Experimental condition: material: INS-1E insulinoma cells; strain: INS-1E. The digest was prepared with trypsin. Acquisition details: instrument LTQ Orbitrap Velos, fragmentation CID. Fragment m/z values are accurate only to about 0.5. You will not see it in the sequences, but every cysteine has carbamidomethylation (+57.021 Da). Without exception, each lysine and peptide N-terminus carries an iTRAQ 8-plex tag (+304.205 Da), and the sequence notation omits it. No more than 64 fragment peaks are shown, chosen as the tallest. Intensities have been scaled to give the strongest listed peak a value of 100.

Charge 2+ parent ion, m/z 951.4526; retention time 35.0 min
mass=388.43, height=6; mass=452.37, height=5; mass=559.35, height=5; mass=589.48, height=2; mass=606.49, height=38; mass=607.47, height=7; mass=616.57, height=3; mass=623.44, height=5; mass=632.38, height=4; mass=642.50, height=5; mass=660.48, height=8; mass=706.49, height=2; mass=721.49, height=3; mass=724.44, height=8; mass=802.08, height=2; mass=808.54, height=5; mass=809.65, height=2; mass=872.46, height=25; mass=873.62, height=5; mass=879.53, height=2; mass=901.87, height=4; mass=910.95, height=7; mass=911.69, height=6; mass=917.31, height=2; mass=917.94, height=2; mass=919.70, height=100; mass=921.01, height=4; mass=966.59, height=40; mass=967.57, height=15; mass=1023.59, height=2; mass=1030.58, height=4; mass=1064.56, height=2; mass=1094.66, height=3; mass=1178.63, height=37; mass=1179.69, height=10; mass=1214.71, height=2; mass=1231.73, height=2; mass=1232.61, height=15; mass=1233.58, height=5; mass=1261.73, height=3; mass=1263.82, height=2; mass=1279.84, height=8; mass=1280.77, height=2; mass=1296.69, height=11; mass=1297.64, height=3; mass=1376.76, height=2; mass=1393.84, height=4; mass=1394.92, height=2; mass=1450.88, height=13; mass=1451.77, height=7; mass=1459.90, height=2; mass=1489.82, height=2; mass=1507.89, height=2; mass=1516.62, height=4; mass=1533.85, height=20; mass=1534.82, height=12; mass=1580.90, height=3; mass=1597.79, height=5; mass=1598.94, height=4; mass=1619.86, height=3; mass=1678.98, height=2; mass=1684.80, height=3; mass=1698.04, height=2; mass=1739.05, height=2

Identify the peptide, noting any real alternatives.
M(ox)GNTPDSASDNLGFR (99%)

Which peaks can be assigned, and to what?
606.49 -> y5, 721.49 -> y6, 808.54 -> y7, 879.53 -> y8, 966.59 -> y9, 1178.63 -> y11, 1279.84 -> y12, 1450.88 -> y14, 452.37 -> b1, 623.44 -> b3, 724.44 -> b4, 1023.59 -> b7, 1094.66 -> b8, 1296.69 -> b10, 1580.90 -> b13, 1064.56 -> y10-NH3, 1261.73 -> y12-H2O, 1376.76 -> y13-NH3, 706.49 -> b4-H2O, 607.47 -> y5+i, 809.65 -> y7+i, 967.57 -> y9+i, 1179.69 -> y11+i, 1280.77 -> y12+i, 1297.64 -> b10+i, 1451.77 -> y14+i

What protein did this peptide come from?
Inactive C-alpha-formylglycine-generating enzyme 2 (Sumf2, A6J0P7, Rattus norvegicus), residues 281 to 295.

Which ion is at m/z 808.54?
m/z 808.54 is assigned as y7, that is, the last 7 residues (SDNLGFR), charge 1+.

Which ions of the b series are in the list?
b1, b3, b4, b7, b8, b10 and b13.

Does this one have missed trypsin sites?
Missed cleavages: none.